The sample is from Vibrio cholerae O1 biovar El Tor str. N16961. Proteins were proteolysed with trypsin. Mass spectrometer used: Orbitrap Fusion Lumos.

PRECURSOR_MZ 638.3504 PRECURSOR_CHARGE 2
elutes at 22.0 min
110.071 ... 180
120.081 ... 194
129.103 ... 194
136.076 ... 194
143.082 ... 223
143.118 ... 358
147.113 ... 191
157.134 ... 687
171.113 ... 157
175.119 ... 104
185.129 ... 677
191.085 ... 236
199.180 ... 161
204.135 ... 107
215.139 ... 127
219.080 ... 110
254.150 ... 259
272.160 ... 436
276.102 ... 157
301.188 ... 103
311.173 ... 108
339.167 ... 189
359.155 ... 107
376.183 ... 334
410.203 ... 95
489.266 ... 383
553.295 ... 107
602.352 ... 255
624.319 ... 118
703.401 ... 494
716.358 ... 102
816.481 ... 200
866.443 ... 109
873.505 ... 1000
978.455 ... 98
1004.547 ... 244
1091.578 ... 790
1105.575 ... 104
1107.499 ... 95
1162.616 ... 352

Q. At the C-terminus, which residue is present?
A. It is lysine (K).

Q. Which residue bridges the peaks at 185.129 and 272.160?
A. Here the gap is 87.031, a match for serine (S) with its residue mass of 87.032.

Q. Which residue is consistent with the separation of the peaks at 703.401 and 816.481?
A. The observed gap, 113.080, agrees with the residue mass of leucine or isoleucine (L/I), 113.084.

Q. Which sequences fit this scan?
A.
1) IASMGLTLLNDK (99%)

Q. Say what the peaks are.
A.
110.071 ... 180 unassigned
120.081 ... 194 unassigned
129.103 ... 194 y1-H2O
136.076 ... 194 unassigned
143.082 ... 223 unassigned
143.118 ... 358 GL-CO internal
147.113 ... 191 y1
157.134 ... 687 a2
171.113 ... 157 GL internal
175.119 ... 104 unassigned
185.129 ... 677 b2
191.085 ... 236 SM-CO internal
199.180 ... 161 unassigned
204.135 ... 107 unassigned
215.139 ... 127 LT internal
219.080 ... 110 SM internal
254.150 ... 259 b3-H2O
272.160 ... 436 b3
276.102 ... 157 SMG internal
301.188 ... 103 unassigned
311.173 ... 108 unassigned
339.167 ... 189 unassigned
359.155 ... 107 y3-NH3
376.183 ... 334 y3
410.203 ... 95 unassigned
489.266 ... 383 y4
553.295 ... 107 unassigned
602.352 ... 255 y5
624.319 ... 118 unassigned
703.401 ... 494 y6
716.358 ... 102 unassigned
816.481 ... 200 y7
866.443 ... 109 unassigned
873.505 ... 1000 y8
978.455 ... 98 unassigned
1004.547 ... 244 y9
1091.578 ... 790 y10
1105.575 ... 104 unassigned
1107.499 ... 95 unassigned
1162.616 ... 352 y11

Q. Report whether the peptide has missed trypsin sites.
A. No site was missed.

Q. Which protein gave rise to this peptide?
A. TRAP C4-dicarboxylate transport system permease DctM subunit domain-containing protein (VC_0429, Q9KUT6), residues 781 to 792.